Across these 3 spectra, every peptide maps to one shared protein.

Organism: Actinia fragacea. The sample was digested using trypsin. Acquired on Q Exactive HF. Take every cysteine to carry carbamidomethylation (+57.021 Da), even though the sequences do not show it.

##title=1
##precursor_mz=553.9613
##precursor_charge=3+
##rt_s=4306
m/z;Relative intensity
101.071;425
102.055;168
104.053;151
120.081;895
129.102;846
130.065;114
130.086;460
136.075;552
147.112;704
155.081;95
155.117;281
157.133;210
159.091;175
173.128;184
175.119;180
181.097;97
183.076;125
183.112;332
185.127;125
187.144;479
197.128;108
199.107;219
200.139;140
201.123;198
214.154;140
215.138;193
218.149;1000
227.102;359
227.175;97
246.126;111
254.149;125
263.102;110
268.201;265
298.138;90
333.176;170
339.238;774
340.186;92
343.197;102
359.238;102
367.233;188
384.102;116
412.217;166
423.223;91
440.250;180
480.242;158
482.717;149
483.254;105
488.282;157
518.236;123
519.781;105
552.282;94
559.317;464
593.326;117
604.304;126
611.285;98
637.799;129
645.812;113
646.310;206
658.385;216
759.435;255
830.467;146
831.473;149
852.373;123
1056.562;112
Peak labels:
175.119  y1 +R
359.238  y3 +AL
488.282  y4 +E
559.317  y5 +A
658.385  y6 +V
759.435  y7 +T
830.467  y8 +A
1056.562  y10 +PE
215.138  b2 +TL
343.197  b3 +Q
604.304  b5 +FN
519.781  y10-H2O²⁺
197.128  b2-H2O
187.144  a2
298.138  int PEA
101.071  immonium Q
102.055  immonium E
120.081  immonium F
831.473  y8 isotope
Leading candidate: TLQFNPEATVAEALR
Assignment confidence: very strong

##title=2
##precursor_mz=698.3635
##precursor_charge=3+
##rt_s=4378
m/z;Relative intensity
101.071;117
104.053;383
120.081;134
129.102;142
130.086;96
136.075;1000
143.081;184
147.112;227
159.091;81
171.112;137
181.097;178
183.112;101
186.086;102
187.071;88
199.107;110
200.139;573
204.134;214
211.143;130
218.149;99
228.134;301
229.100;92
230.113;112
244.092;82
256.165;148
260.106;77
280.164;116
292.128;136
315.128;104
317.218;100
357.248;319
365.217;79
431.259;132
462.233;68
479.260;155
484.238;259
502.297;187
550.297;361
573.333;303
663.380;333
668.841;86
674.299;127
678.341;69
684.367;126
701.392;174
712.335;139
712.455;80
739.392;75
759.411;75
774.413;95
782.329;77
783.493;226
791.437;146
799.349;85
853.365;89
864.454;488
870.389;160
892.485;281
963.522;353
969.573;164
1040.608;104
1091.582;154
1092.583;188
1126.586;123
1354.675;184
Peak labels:
147.112  y1 +K
218.149  y2 +A
365.217  y3 +F
183.112  y3²⁺
479.260  y4 +N
550.297  y5 +A
663.380  y6 +L
791.437  y7 +Q
892.485  y8 +T
963.522  y9 +A
1126.586  y10 +Y
1354.675  y12 +PM
143.081  b2 +AA
256.165  b3 +L
739.392  b8
129.102  y1-H2O
130.086  y1-NH3
200.139  y2-H2O
462.233  y4-NH3
774.413  y7-NH3
668.841  y12-H2O²⁺
171.112  int PT-CO
181.097  int PT-H2O
186.086  int AN
187.071  int GE
199.107  int PT
211.143  int LP
229.100  int PM
230.113  int TQ
484.238  int PTVGE
101.071  immonium Q
104.053  immonium M
120.081  immonium F
136.075  immonium Y
Leading candidate: AALPTVGEPMYATQLANFAK
Assignment confidence: very strong
Probable co-eluting peptide: NINADEAAAMGAVYQAANLGK (3+), giving y2 204.134, b2 228.134, y3 317.218, y4 431.259, y5 502.297, y6 573.333, y7 701.392, y8 864.454, b9 870.389, y11 1091.582

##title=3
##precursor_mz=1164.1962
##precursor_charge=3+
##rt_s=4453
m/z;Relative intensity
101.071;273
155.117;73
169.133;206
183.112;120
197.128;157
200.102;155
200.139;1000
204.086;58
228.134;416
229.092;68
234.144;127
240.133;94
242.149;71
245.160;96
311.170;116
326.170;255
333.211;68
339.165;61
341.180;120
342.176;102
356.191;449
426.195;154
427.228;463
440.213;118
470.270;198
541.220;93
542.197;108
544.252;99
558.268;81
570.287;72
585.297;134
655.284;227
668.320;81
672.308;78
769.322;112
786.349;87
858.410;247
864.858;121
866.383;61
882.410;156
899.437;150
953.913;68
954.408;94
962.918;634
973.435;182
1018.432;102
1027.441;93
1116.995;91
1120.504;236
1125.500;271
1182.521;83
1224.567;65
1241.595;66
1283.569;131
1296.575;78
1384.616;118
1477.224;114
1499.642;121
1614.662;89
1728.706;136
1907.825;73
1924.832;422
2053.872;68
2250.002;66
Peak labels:
234.144  y2 +SK
333.211  y3 +V
470.270  y4 +H
585.297  y5 +D
858.410  y7 +CL
973.435  y8 +D
1120.504  y9 +F
1283.569  y10 +Y
1384.616  y11 +T
1499.642  y12 +D
1614.662  y13 +D
1728.706  y14 +N
864.858  y14²⁺
1924.832  y16 +PV
962.918  y16²⁺
2053.872  y17 +E
1027.441  y17²⁺
2250.002  y19 +PV
1125.500  y19²⁺
1182.521  y20²⁺ +N
1296.575  y22²⁺ +LD
228.134  b2 +NI
356.191  b3 +Q
427.228  b4 +A
558.268  b5 +M
672.308  b6 +N
786.349  b7 +N
899.437  b8 +I
1241.595  b11 +LDN
341.180  y6-NH3²⁺
953.913  y16-H2O²⁺
954.408  y16-NH3²⁺
1018.432  y17-H2O²⁺
1116.995  y19-NH3²⁺
339.165  b3-NH3
655.284  b6-NH3
769.322  b7-NH3
882.410  b8-NH3
1224.567  b11-NH3
200.139  a2
169.133  int PV-CO
197.128  int PV
200.102  int QA
229.092  int NN
242.149  int IQ
311.170  int NPV
326.170  int PVE
342.176  int NNI
426.195  int DNPV
440.213  int LDNP
541.220  int PVNDD
101.071  immonium Q
Leading candidate: NIQAMNNILDNPVEPVNDDTYFDCLDHVSK
Assignment confidence: very strong

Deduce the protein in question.
Talin-2-like (LOC116304195, A0A6P8IU60, Actinia tenebrosa).